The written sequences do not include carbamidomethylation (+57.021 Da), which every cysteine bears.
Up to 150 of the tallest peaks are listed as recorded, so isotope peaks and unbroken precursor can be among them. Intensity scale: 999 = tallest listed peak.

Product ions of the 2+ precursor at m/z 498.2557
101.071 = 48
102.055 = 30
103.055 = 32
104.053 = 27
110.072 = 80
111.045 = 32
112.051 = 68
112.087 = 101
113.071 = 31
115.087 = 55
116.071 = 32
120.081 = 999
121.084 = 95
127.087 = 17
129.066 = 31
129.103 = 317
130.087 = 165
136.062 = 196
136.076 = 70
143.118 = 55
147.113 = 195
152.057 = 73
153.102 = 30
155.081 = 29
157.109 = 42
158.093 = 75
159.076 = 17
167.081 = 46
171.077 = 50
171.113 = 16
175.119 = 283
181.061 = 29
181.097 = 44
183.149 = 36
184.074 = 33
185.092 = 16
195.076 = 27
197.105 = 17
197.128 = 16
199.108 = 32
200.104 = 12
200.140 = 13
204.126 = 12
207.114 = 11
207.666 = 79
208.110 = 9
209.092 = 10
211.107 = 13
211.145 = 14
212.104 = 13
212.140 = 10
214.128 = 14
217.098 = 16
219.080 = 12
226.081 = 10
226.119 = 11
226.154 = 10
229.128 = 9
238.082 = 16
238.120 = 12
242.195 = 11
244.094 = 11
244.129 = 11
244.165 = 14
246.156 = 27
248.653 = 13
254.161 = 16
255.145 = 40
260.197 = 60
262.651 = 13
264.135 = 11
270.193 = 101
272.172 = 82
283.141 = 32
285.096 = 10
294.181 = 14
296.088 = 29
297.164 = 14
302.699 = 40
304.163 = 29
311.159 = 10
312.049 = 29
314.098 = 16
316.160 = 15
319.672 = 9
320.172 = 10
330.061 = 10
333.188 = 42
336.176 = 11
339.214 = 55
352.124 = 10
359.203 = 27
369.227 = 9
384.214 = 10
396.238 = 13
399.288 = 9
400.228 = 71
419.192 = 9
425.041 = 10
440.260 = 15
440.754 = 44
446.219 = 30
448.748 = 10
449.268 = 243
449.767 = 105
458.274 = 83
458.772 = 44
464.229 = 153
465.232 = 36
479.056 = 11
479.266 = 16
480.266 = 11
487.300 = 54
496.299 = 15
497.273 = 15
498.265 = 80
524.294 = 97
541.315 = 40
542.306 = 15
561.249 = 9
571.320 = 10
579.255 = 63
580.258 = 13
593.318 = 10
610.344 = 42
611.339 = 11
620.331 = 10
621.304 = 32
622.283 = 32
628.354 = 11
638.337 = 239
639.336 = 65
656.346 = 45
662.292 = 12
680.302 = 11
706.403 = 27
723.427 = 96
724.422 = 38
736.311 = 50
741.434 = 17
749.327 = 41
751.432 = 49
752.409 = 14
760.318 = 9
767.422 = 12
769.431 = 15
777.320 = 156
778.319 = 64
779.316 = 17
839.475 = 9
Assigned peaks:
147.11: y1 +K
260.20: y2 +L
270.19: b2 +RL
736.31: b6
129.10: y1-H2O
130.09: y1-NH3
339.21: b3-H3PO4
396.24: b4-H3PO4
524.29: b5-H3PO4
262.65: b5-H3PO4++
638.34: b6-H3PO4
319.67: b6-H3PO4++
242.20: a2
449.27: precursor-H3PO4++
101.07: imm Q
112.09: imm R-NH3
449.77: precursor-H3PO4++ 13C
639.34: b6-H3PO4 13C
Ranked matches: {"RLS[Phospho]GQNLK": 0.99}
Mods: phosphorylation on S3
Chemical formula: C38H71N14O15P
Share of listed intensity explained: 26%
Backbone bonds with an ion: 3 of 7
Source protein: MIT domain-containing protein (NCU05926, Q7S0P7)
Taxon: Neurospora crassa
Observed mass: 994.497 Da
Order taken from the database: R1-L2, S3-N6

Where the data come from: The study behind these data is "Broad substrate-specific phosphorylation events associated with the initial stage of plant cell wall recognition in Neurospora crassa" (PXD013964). Sample organism: Neurospora crassa. The digesting enzyme was trypsin. For these measurements the instrument was Q Exactive.